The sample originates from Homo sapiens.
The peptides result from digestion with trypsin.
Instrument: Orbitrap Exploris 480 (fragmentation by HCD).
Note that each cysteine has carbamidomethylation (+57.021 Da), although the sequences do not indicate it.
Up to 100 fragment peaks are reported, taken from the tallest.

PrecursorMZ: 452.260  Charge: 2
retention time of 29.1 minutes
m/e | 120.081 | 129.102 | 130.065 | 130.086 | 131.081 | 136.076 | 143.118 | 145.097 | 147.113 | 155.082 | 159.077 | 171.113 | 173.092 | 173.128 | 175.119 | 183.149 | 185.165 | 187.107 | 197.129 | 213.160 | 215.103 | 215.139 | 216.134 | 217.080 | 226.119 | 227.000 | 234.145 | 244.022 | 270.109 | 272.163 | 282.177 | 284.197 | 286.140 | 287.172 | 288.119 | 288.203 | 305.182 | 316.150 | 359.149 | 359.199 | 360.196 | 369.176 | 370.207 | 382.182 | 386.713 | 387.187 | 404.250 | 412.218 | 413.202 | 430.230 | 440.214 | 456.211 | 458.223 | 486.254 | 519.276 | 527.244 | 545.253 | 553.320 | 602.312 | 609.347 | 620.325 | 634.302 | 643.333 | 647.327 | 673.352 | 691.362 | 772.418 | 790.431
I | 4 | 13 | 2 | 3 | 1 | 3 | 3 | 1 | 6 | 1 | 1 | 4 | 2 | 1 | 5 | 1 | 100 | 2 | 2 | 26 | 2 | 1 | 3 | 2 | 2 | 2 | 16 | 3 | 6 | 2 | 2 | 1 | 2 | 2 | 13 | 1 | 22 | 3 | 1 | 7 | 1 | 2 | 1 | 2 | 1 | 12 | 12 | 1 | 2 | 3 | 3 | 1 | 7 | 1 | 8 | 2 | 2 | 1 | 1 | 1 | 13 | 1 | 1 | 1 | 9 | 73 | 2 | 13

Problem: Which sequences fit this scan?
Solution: LVATDVASK [99%]

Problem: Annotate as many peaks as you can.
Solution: 129.102 is y1-H2O, 130.086 is y1-NH3, 131.081 is internal AS-CO, 143.118 is internal VA-CO, 145.097 is internal AT-CO, 147.113 is y1, 155.082 is internal AT-H2O, 159.077 is internal AS, 171.113 is internal VA, 173.092 is internal AT, 185.165 is a2, 187.107 is internal DV-CO, 213.160 is b2, 215.103 is internal DV, 216.134 is y2-H2O, 217.080 is internal TD, 234.145 is y2, 270.109 is internal ATD-H2O, 272.163 is internal VAT, 284.197 is b3, 286.140 is internal DVA, 287.172 is y3-H2O, 288.119 is internal ATD, 305.182 is y3, 316.150 is internal TDV, 386.713 is y8-H2O^2+, 387.187 is internal VATD, 404.250 is y4, 519.276 is y5, 602.312 is y6-H2O, 620.325 is y6, 673.352 is y7-H2O, 691.362 is y7, 772.418 is y8-H2O, 790.431 is y8

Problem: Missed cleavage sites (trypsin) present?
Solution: No missed sites.

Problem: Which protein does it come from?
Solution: Probable ATP-dependent RNA helicase DDX41 (DDX41, Q9UJV9), residues 486 to 494.

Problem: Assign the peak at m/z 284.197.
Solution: The ion observed at m/z 284.197 is b3. It represents the first 3 residues (LVA), charge 1+.

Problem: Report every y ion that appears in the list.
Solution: y1, y2, y3, y4, y5, y6, y7 and y8.